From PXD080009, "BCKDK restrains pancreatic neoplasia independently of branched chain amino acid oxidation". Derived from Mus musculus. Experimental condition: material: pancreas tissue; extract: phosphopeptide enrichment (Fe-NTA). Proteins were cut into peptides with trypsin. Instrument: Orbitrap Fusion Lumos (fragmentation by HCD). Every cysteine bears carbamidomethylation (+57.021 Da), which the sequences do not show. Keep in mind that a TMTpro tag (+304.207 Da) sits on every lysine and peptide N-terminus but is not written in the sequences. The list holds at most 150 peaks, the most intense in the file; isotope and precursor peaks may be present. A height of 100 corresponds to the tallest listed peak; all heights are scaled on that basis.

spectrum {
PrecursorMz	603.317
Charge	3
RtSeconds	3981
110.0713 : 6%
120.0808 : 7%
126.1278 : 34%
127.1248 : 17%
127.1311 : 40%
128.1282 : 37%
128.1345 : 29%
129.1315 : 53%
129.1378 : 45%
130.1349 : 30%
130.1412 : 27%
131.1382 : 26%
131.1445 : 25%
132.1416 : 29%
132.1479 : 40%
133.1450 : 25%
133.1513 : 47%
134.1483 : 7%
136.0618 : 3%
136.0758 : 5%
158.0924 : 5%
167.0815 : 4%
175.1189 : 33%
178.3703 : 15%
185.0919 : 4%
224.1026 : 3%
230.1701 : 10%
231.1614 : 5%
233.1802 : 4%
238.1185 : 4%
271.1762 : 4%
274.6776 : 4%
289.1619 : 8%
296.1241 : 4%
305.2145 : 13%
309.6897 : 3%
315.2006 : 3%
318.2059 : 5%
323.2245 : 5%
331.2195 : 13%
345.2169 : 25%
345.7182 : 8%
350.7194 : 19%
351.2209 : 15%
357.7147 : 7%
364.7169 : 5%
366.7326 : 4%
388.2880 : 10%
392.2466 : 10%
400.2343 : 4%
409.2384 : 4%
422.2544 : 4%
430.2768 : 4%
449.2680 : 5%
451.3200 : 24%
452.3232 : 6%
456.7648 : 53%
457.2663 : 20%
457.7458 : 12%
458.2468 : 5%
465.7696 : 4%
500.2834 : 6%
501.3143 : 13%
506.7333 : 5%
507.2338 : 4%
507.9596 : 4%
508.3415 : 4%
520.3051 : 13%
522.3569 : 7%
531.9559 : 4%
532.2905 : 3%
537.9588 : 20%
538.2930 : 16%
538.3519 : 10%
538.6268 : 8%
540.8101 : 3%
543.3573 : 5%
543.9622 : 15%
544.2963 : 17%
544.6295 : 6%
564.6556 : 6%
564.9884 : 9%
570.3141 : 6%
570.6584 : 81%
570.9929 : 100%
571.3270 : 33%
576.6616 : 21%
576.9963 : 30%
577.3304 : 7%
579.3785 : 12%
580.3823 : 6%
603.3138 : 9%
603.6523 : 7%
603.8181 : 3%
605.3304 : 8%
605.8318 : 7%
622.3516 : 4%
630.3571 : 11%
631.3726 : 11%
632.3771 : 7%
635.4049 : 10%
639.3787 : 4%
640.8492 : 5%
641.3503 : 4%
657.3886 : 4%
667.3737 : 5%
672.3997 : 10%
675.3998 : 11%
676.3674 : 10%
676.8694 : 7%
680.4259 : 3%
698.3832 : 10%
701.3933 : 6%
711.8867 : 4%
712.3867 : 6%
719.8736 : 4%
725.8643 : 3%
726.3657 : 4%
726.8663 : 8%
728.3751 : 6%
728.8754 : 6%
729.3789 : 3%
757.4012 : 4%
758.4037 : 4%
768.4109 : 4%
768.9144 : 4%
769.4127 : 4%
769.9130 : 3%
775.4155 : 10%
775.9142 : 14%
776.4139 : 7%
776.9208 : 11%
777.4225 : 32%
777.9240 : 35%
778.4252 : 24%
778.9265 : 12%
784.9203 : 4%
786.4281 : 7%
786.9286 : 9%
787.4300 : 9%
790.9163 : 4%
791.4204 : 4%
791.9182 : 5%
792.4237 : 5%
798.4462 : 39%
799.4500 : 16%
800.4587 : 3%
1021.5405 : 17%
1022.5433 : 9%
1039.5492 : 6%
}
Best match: RVEPGS[Phospho]PAEAAALR (99%)
Modified residues: phosphorylation on S6
Chemical formula: C68[13C]7H128N21[15N]2O26P
Intensity explained: 58%
Bond coverage: 9 of 13
Source protein: Na(+)/H(+) exchange regulatory cofactor NHE-RF2 (Nherf2, Q9JHL1)
Residues: 38-51
Observed mass: 1806.929 Da
Stretches of unproven order: V2-E3, P4-G5, A11-L13
Ion assignments: 126.1278 is tag reporter | 127.1248 is tag reporter | 127.1311 is tag reporter | 128.1282 is tag reporter | 128.1345 is tag reporter | 129.1315 is tag reporter | 129.1378 is tag reporter | 130.1349 is tag reporter | 130.1412 is tag reporter | 131.1382 is tag reporter | 131.1445 is tag reporter | 132.1416 is tag reporter | 132.1479 is tag reporter | 133.1450 is tag reporter | 133.1513 is tag reporter | 134.1483 is tag reporter | 158.0924 is y1-NH3 | 175.1189 is y1 | 231.1614 is b1^2+ | 271.1762 is y2-NH3 | 305.2145 is intact tag | 345.2169 is b3^2+ | 345.7182 is b3^2+ iso1 | 422.2544 is b5^2+ | 430.2768 is y4 | 456.7648 is b6-H3PO4^2+ | 457.2663 is b6-H3PO4^2+ iso1 | 501.3143 is y5 | 540.8101 is b8-H3PO4^2+ | 543.3573 is b2-NH3 | 570.6584 is parent-H3PO4^3+ | 570.9929 is parent-H3PO4^3+ iso1 | 571.3270 is parent-H3PO4^3+ iso2 | 603.3138 is parent^3+ | 603.6523 is parent^3+ iso1 | 605.3304 is b9-H3PO4^2+ | 605.8318 is b9-H3PO4^2+ iso1 | 630.3571 is y6 | 640.8492 is b10-H3PO4^2+ | 641.3503 is b10-H3PO4^2+ iso1 | 672.3997 is b3-NH3 | 676.3674 is b11-H3PO4^2+ | 676.8694 is b11-H3PO4^2+ iso1 | 701.3933 is y7 | 711.8867 is b12-H3PO4^2+ | 712.3867 is b12-H3PO4^2+ iso1 | 798.4462 is y8 | 799.4500 is y8 iso1 | 800.4587 is y8 iso2 | 1021.5405 is y11-H3PO4 | 1022.5433 is y11-H3PO4 iso1